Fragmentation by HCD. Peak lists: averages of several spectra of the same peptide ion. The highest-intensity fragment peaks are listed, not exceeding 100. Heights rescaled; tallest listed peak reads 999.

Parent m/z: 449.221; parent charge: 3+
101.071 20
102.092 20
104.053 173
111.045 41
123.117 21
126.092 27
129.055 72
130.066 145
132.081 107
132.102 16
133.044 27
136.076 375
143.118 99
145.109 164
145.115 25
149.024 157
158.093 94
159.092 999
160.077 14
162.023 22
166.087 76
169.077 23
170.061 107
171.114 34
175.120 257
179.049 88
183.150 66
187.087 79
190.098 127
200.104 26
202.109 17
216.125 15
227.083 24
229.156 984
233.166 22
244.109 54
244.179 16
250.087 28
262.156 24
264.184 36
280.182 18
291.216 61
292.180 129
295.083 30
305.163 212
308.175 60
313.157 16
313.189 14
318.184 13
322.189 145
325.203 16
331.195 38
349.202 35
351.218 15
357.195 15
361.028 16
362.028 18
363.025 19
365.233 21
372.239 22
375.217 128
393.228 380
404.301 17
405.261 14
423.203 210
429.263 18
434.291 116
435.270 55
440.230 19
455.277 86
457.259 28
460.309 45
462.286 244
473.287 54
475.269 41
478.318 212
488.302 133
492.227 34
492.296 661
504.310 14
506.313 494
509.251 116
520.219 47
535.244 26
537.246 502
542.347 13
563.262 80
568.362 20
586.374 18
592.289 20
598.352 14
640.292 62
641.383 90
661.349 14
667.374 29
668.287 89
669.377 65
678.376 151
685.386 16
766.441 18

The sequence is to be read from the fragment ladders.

A neutral mass of 1344.641 Da follows from the precursor at m/z 449.221 with charge 3+.

Starting from water plus a proton (19.018), the y series reads from the C-terminus:
y1 175.120: +156.102 = R
y2 322.189: +147.069 = F
y3 435.270: +113.081 = L/I
y4 492.296: +57.026 = G
y5 678.376: +186.080 = W
Gap between the last y ion and the whole peptide (MH+): 667.27 = an unread stretch

Reading from the N-terminal end, the b series starts at a proton (1.007):
b1 308.175: +307.168 = Y with the terminal +144.10
b2 423.203: +115.028 = D
b3 537.246: +114.043 = N
b4 668.287: +131.041 = M

The peptide in the match is (itraq4)-YDNMWGIFR, at 1344.641 Da by calculation. Telling L from I takes more than these masses.

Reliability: 0.99
Fragment matches:
175.120: y1
322.189: y2
435.270: y3
492.296: y4
678.376: y5
308.175: b1
423.203: b2
537.246: b3
668.287: b4
158.093: y1-17
305.163: y2-17
475.269: y4-17
661.349: y5-17
520.219: b3-17
280.182: a1
509.251: a3
640.292: a4
143.118: int GI-28
171.114: int GI
244.109: int WG
318.184: int GIF
357.195: int WGI
104.053: imm M
136.076: imm Y
159.092: imm W
145.109: intact tag